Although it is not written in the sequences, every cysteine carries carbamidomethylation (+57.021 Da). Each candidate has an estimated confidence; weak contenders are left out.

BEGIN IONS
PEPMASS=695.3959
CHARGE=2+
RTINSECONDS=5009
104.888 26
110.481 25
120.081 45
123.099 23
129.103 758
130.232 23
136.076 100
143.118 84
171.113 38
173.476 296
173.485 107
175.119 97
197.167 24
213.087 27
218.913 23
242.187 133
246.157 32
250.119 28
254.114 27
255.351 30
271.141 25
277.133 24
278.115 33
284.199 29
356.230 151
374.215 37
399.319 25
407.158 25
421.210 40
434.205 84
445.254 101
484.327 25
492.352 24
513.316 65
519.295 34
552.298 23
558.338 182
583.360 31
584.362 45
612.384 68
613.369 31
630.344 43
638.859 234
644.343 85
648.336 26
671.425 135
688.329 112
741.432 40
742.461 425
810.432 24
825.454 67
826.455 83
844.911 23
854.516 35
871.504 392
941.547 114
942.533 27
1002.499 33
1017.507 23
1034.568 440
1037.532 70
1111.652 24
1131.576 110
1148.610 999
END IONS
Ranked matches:
#1 IKNYEAILAQAR (prob. 99%)
PTMs: none | Elemental formula: C62H104N18O18 | Precursor error: -0.3 ppm | Bond coverage: 11 of 11 | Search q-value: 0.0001 | Neutral mass: 1388.777 Da
Marked peaks: 136.076 is Imm-Y, 175.119 is y1, 242.187 is b2, 246.157 is y2, 250.119 is int NY-CO, 271.141 is int AQA, 278.115 is int NY, 356.230 is b3, 374.215 is y3, 407.158 is int NYE, 445.254 is y4, 519.295 is b4, 558.338 is y5, 630.344 is y11-NH3^2, 638.859 is y11^2, 648.336 is b5, 671.425 is y6, 742.461 is y7, 871.504 is y8, 1034.568 is y9, 1131.576 is y10-NH3, 1148.610 is y10

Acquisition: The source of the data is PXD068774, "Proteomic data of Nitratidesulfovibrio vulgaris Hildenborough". Sample origin: Nitratidesulfovibrio vulgaris str. Hildenborough. Cell pellets freeze-thaw lysed, deoxycholate, DTT/IAA, in-solution trypsin digestion, BSA spike, C18 ziptip desalting; nanoLC C18 120-min gradient, Orbitrap Fusion positive mode, CID MS2 in ion trap, label-free. Sample conditions: strain: Hildenborough DSM 644; material: whole cell pellet; treatment: no sulfamethoxazole; dose: 0 µM; medium: hydrogen, acetate, sulfate; time: day 31, late stationary phase; extract: tryptic digest of crude extract. Proteins were cut into peptides with trypsin. Run on Orbitrap Fusion, fragmented with HCD.